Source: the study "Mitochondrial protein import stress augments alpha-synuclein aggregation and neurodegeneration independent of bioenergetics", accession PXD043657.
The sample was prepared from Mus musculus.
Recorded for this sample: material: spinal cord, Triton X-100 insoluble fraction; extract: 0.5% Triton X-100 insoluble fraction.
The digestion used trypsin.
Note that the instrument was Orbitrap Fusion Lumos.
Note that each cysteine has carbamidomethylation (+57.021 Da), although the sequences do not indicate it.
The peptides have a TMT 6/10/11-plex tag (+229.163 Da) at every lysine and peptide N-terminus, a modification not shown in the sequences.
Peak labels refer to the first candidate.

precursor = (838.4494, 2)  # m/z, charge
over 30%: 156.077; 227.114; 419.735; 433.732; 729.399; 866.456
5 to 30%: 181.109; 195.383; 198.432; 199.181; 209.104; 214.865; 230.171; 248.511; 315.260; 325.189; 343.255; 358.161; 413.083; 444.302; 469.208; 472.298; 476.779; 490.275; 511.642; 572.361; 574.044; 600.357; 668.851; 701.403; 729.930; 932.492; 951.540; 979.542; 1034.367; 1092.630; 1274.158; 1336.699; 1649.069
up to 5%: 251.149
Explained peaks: y1 (156.077); y2 (227.114); b1 (343.255); b2 (472.298); b3 (600.357); b4 (729.399); b5 (866.456); b6 (979.542); b6++ (490.275); b7 (1092.630); b9 (1336.699); b9++ (668.851); y2-H2O (209.104); a1 (315.260); a2 (444.302); a3 (572.361); a4 (701.403); internal-HL (251.149); internal-LED (358.161); whole tag (230.171)
Putative IDs:
  LEQEHLLEDIAH (almost certain)
Modifications: only the fixed ones; Chemical formula: C71[13C]4H119N18[15N]O24; Calculated mass: 1674.8780 Da; Error: +3.7 ppm; Explained intensity: 65%; Backbone bonds with an ion: 10 of 11; Protein match: Neurofilament heavy polypeptide (Nefh, P19246); Position in protein: 167-178; Protein's organism: Mus musculus; Peptide ends: one end was not made by the enzyme; Order not fixed by the main ion series: E8-D9